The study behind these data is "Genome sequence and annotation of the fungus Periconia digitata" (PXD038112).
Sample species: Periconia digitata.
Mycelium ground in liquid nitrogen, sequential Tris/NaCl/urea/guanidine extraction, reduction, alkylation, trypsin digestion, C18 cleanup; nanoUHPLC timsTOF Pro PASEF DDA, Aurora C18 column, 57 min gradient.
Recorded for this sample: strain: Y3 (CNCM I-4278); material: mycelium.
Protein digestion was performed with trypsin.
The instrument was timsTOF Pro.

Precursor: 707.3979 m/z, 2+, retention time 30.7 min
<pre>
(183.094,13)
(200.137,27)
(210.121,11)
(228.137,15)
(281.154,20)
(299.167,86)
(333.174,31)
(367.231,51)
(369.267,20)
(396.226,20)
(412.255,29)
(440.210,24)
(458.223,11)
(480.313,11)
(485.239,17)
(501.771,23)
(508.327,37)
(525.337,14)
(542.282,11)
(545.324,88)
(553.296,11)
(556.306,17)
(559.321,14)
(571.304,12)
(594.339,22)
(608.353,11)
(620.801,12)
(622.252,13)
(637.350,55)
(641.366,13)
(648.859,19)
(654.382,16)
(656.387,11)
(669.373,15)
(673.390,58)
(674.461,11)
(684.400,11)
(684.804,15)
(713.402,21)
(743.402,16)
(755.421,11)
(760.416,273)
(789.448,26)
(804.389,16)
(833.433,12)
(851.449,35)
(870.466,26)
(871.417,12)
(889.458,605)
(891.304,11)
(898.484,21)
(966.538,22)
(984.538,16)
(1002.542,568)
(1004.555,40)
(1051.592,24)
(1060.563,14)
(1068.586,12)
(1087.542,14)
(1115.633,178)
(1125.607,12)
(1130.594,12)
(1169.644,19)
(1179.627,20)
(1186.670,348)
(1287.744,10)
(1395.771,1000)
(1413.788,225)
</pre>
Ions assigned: 333.174: y3; 545.324: y5; 673.390: y6; 760.416: y7; 889.458: y8; 1002.542: y9; 501.771: y9²⁺; 1115.633: y10; 1186.670: y11; 228.137: b2; 299.167: b3; 412.255: b4; 525.337: b5; 654.382: b6; 743.402: y7-NH3; 984.538: y9-H2O; 1169.644: y11-NH3; 210.121: b2-H2O; 637.350: b6-NH3; 851.449: b8-H2O; 1179.627: b11-NH3; 200.137: a2; 1413.788: precursor; 458.223: int. LESQ
Rank 1: QVALLESQLVDAK
How sure: 0.99
Calculated mass: 1412.7875 Da; Explained intensity: 61%; Bond coverage: 8 of 12; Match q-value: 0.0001; From protein: Kinesin motor domain-containing protein (PDIGIT_LOCUS701, A0A9W4XDF8); Observed mass: 1412.781 Da